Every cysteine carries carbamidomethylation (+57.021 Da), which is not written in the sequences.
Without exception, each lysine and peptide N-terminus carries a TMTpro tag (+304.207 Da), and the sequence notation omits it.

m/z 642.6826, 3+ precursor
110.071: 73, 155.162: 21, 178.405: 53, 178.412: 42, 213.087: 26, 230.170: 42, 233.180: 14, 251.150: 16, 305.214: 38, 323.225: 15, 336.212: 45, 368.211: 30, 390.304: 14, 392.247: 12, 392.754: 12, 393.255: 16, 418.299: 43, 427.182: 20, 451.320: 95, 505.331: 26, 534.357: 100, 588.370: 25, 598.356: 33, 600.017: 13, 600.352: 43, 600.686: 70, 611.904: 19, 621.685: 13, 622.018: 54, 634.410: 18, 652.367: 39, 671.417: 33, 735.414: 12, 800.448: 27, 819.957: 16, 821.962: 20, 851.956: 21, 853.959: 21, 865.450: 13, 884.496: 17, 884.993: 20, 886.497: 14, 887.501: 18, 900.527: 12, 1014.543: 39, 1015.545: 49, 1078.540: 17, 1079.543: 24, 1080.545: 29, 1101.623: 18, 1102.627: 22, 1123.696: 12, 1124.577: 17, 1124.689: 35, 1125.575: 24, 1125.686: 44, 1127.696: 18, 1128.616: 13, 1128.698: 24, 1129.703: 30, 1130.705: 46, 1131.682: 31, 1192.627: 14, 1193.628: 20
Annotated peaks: 451.320 [y1 +K] | 598.356 [y2 +M(+15.99)] | 735.414 [y3 +H] | 368.211 [y3^2+] | 418.299 [b1 +I] | 505.331 [b2 +S] | 652.367 [b3 +M(+15.99)] | 1078.540 [b7] | 534.357 [y2-CH4SO] | 671.417 [y3-CH4SO] | 336.212 [y3-CH4SO^2+] | 588.370 [b3-CH4SO] | 800.448 [b5-CH4SO] | 1014.543 [b7-CH4SO] | 390.304 [a1] | 427.182 [int. PDVD] | 110.071 [immonium H] | 305.214 [tag ion] | 1015.545 [b7-CH4SO isotope]
ID: ISM(+15.99)PDVDLHM(+15.99)K (near certain, 99%)
PTMs: oxidation on M3 and oxidation on M10; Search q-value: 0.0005; Protein: Neuroblast differentiation-associated protein AHNAK (AHNAK, Q09666); Location: 946-956; Species: Homo sapiens; Order not fixed by the main ion series: P4-D7

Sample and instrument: organism=Homo sapiens. Recorded for this sample: strain: HCT116; material: cell lysate; extract: soluble fraction after 48-58 °C heat gradient; multiplexed treatments: water control, O-acetyl-ADP-ribose, ADP-ribose, nicotinamide, NAD, AMP (1 mM each). For digestion, trypsin was used. For these measurements the instrument was Orbitrap Fusion Lumos and fragmentation was done by HCD.